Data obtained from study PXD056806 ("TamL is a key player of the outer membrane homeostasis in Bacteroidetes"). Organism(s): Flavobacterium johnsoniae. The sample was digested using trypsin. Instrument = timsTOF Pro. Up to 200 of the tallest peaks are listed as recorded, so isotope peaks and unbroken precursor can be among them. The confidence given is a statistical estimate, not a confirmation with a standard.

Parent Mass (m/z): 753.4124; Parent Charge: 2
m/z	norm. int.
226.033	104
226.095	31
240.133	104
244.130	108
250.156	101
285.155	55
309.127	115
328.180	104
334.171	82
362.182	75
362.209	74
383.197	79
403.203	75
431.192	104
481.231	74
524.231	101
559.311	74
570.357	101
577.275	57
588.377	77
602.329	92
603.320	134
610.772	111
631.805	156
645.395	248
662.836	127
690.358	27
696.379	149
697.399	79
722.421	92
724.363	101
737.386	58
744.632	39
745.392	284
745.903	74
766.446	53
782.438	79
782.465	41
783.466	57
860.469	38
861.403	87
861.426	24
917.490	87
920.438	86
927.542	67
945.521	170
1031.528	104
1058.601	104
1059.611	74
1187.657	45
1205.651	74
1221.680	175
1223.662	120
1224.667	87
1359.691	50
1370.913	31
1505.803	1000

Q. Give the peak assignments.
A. y3 (362.209); y5 (588.377); y6 (645.395); y7 (782.465); y8 (945.521); y9 (1058.601); y10 (1221.680); y12^2 (696.379); b3 (285.155); b6 (724.363); b7 (861.426); b9 (1031.528); b12 (1359.691); y2-NH3 (244.130); y5-H2O (570.357); y10-H2O^2 (602.329); b4-NH3 (431.192); prec (1505.803); internal YLYH (577.275); y9 iso1 (1059.611)

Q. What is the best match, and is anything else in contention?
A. NGIYLYHGILTNK (0.99)

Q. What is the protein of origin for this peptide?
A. alanine dehydrogenase (SAMN05444388_11076, A0A1M6TTI4), residues 369 to 381; it is shared, with other genes numbering 1.

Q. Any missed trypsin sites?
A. It has none.